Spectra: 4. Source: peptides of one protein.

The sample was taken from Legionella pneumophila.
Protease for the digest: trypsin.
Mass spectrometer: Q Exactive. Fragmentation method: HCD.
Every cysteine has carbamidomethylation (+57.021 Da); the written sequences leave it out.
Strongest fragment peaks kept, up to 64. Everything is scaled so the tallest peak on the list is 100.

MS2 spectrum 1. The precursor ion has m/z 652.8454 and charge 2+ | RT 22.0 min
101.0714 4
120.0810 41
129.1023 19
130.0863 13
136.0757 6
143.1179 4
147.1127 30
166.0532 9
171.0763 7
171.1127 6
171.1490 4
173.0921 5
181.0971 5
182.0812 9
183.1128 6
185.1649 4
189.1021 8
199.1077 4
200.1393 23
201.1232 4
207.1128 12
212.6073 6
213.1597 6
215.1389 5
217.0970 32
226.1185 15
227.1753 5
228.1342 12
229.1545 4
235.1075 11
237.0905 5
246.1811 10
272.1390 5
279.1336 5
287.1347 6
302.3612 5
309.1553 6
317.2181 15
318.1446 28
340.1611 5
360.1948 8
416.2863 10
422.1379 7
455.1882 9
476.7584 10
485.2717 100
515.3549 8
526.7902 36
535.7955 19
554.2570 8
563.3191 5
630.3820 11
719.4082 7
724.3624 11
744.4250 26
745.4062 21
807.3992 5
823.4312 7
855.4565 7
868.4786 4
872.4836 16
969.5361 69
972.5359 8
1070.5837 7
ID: FSTPQNDVVAVK [very high, 99%]
Labelled peaks:
101.0714 4 imm(Q)
120.0810 41 imm(F)
129.1023 19 y1-H2O
130.0863 13 y1-NH3
136.0757 6 none
143.1179 4 int. VA-CO
147.1127 30 y1
166.0532 9 none
171.0763 7 none
171.1127 6 int. VA
171.1490 4 none
173.0921 5 none
181.0971 5 int. TP-H2O
182.0812 9 none
183.1128 6 none
185.1649 4 none
189.1021 8 none
199.1077 4 int. TP
200.1393 23 none
201.1232 4 none
207.1128 12 a2
212.6073 6 none
213.1597 6 none
215.1389 5 none
217.0970 32 b2-H2O
226.1185 15 int. PQ
227.1753 5 none
228.1342 12 none
229.1545 4 y2-NH3
235.1075 11 b2
237.0905 5 none
246.1811 10 y2
272.1390 5 none
279.1336 5 none
287.1347 6 none
302.3612 5 none
309.1553 6 none
317.2181 15 y3
318.1446 28 b3-H2O
340.1611 5 int. PQN
360.1948 8 none
416.2863 10 y4
422.1379 7 none
455.1882 9 int. PQND
476.7584 10 y9-NH3 2+
485.2717 100 y9 2+
515.3549 8 y5
526.7902 36 y10-H2O 2+
535.7955 19 y10 2+
554.2570 8 int. PQNDV
563.3191 5 none
630.3820 11 y6
719.4082 7 none
724.3624 11 none
744.4250 26 y7
745.4062 21 none
807.3992 5 none
823.4312 7 none
855.4565 7 y8-NH3
868.4786 4 none
872.4836 16 y8
969.5361 69 y9
972.5359 8 none
1070.5837 7 y10

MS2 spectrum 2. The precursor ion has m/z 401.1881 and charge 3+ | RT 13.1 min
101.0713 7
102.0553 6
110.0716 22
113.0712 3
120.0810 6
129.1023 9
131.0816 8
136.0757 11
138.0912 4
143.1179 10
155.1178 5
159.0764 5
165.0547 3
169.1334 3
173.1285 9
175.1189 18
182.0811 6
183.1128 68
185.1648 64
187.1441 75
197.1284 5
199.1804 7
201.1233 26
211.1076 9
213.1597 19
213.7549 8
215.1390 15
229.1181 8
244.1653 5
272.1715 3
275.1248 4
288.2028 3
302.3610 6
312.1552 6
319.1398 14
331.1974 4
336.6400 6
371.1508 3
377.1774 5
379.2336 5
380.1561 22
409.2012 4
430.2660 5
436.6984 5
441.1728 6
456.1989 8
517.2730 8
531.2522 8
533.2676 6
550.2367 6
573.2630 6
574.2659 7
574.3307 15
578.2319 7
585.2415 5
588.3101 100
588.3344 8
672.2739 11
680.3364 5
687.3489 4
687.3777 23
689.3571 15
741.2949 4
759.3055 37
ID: EVTLSSEHHY [very high, 99%]
Labelled peaks:
101.0713 7 none
102.0553 6 a1
110.0716 22 imm(H)
113.0712 3 none
120.0810 6 none
129.1023 9 none
131.0816 8 none
136.0757 11 imm(Y)
138.0912 4 none
143.1179 10 none
155.1178 5 none
159.0764 5 none
165.0547 3 none
169.1334 3 none
173.1285 9 none
175.1189 18 none
182.0811 6 y1
183.1128 68 none
185.1648 64 none
187.1441 75 none
197.1284 5 none
199.1804 7 none
201.1233 26 a2
211.1076 9 b2-H2O
213.1597 19 none
213.7549 8 none
215.1390 15 none
229.1181 8 b2
244.1653 5 none
272.1715 3 none
275.1248 4 none
288.2028 3 none
302.3610 6 none
312.1552 6 b3-H2O
319.1398 14 y2
331.1974 4 none
336.6400 6 y5 2+
371.1508 3 y6-H2O 2+
377.1774 5 none
379.2336 5 none
380.1561 22 y6 2+
409.2012 4 none
430.2660 5 none
436.6984 5 y7 2+
441.1728 6 int. SSEH
456.1989 8 y3
517.2730 8 none
531.2522 8 none
533.2676 6 none
550.2367 6 none
573.2630 6 none
574.2659 7 none
574.3307 15 none
578.2319 7 none
585.2415 5 y4
588.3101 100 none
588.3344 8 none
672.2739 11 y5
680.3364 5 none
687.3489 4 none
687.3777 23 none
689.3571 15 none
741.2949 4 y6-H2O
759.3055 37 y6

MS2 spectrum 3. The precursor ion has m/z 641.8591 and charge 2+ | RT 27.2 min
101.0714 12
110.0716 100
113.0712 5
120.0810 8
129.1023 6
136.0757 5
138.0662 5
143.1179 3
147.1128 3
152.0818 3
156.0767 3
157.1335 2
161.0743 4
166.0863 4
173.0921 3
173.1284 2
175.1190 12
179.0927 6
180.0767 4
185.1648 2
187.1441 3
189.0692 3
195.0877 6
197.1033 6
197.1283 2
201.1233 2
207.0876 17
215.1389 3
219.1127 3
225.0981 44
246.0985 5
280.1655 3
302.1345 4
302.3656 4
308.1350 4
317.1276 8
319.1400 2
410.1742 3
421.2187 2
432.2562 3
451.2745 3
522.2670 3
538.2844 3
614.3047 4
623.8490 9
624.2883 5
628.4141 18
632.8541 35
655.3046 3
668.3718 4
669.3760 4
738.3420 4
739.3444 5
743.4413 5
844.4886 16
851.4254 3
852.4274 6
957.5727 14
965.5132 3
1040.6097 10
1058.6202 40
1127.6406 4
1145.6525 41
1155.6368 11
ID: HSTLTDNLLLR [very high, 99%]
Labelled peaks:
101.0714 12 none
110.0716 100 imm(H)
113.0712 5 none
120.0810 8 none
129.1023 6 none
136.0757 5 none
138.0662 5 none
143.1179 3 none
147.1128 3 none
152.0818 3 none
156.0767 3 none
157.1335 2 none
161.0743 4 none
166.0863 4 none
173.0921 3 none
173.1284 2 none
175.1190 12 y1
179.0927 6 none
180.0767 4 none
185.1648 2 none
187.1441 3 int. TL-CO
189.0692 3 none
195.0877 6 none
197.1033 6 a2
197.1283 2 int. TL-H2O
201.1233 2 none
207.0876 17 b2-H2O
215.1389 3 int. TL
219.1127 3 none
225.0981 44 b2
246.0985 5 none
280.1655 3 none
302.1345 4 none
302.3656 4 none
308.1350 4 b3-H2O
317.1276 8 none
319.1400 2 none
410.1742 3 none
421.2187 2 b4-H2O
432.2562 3 none
451.2745 3 none
522.2670 3 b5-H2O
538.2844 3 none
614.3047 4 none
623.8490 9 none
624.2883 5 none
628.4141 18 y5
632.8541 35 prec-H2O 2+
655.3046 3 b6
668.3718 4 none
669.3760 4 none
738.3420 4 none
739.3444 5 none
743.4413 5 y6
844.4886 16 y7
851.4254 3 none
852.4274 6 none
957.5727 14 y8
965.5132 3 none
1040.6097 10 y9-H2O
1058.6202 40 y9
1127.6406 4 y10-H2O
1145.6525 41 y10
1155.6368 11 none

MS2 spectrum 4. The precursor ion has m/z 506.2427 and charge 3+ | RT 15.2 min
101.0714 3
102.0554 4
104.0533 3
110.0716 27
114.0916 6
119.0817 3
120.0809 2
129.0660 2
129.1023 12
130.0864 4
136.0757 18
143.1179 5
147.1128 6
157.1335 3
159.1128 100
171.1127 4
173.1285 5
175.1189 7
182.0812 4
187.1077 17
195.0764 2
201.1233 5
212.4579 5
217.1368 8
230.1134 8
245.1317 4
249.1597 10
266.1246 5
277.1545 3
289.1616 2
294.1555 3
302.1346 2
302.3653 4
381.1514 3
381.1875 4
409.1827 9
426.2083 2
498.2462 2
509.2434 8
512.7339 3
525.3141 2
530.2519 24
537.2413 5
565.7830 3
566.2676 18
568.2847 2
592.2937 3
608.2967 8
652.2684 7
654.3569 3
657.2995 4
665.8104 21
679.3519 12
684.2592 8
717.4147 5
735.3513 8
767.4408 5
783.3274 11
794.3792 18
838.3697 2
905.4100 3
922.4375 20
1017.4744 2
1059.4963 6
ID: SVDGVHQDLGGYNR [very high, 99%]
Labelled peaks:
101.0714 3 imm(Q)
102.0554 4 none
104.0533 3 none
110.0716 27 imm(H)
114.0916 6 none
119.0817 3 none
120.0809 2 none
129.0660 2 none
129.1023 12 none
130.0864 4 none
136.0757 18 imm(Y)
143.1179 5 int. LG-CO
147.1128 6 none
157.1335 3 none
159.1128 100 a2
171.1127 4 int. LG
173.1285 5 none
175.1189 7 y1
182.0812 4 none
187.1077 17 b2
195.0764 2 none
201.1233 5 none
212.4579 5 none
217.1368 8 none
230.1134 8 none
245.1317 4 none
249.1597 10 none
266.1246 5 int. HQ
277.1545 3 none
289.1616 2 y2
294.1555 3 int. GVH
302.1346 2 b3
302.3653 4 none
381.1514 3 int. HQD
381.1875 4 none
409.1827 9 int. DGVH
426.2083 2 none
498.2462 2 none
509.2434 8 y4
512.7339 3 none
525.3141 2 none
530.2519 24 y9 2+
537.2413 5 none
565.7830 3 none
566.2676 18 y5
568.2847 2 none
592.2937 3 none
608.2967 8 y11 2+
652.2684 7 none
654.3569 3 none
657.2995 4 y12-NH3 2+
665.8104 21 y12 2+
679.3519 12 y6
684.2592 8 none
717.4147 5 none
735.3513 8 none
767.4408 5 none
783.3274 11 none
794.3792 18 y7
838.3697 2 b8
905.4100 3 y8-NH3
922.4375 20 y8
1017.4744 2 none
1059.4963 6 y9

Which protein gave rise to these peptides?
Calmodulin-dependent glutamylase SidJ (sidJ, Q5ZTK6).

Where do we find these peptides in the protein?
HSTLTDNLLLR (302-312), EVTLSSEHHY (317-326), FSTPQNDVVAVK (356-367), SVDGVHQDLGGYNR (721-734).

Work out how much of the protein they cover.
The peptides include 47 of the 873 residues of the protein (5%).